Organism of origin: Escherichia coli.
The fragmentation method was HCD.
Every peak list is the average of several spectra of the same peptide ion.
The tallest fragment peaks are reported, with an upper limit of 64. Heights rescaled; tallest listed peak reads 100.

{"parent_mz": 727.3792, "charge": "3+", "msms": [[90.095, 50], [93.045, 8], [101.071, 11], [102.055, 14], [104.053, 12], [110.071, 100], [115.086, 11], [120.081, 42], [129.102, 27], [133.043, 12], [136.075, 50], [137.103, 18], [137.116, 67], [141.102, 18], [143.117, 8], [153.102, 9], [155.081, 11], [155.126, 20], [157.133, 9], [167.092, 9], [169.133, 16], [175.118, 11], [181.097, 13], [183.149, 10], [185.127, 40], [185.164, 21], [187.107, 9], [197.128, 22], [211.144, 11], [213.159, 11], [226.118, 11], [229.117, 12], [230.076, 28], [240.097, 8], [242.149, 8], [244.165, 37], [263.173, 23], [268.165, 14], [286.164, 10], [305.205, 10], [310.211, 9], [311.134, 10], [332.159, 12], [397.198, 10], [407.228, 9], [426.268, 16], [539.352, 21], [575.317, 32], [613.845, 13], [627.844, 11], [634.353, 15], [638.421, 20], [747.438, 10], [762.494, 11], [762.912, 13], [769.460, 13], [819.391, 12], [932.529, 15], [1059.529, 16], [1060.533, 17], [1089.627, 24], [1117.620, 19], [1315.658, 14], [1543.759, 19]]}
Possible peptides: {"AAPTPAKPMGPNDYMVIGLAR(+10)": "90%"}
Modifications: a heavy SILAC label on R21 | Molecular formula: C90[13C]6H156N22[15N]4O27S2 | Bond coverage: 8 of 20 | Source protein: PTS system mannose-specific EIIAB component (manX, P69797) | Taxon: Escherichia coli
Interpreted peaks: 104.053 -> imm M; 115.086 -> a2; 136.075 -> imm Y; 185.127 -> y1; 426.268 -> y4; 539.352 -> y5; 638.421 -> y6; 769.460 -> y7; 932.529 -> y8; 1315.658 -> y12; 1543.759 -> y14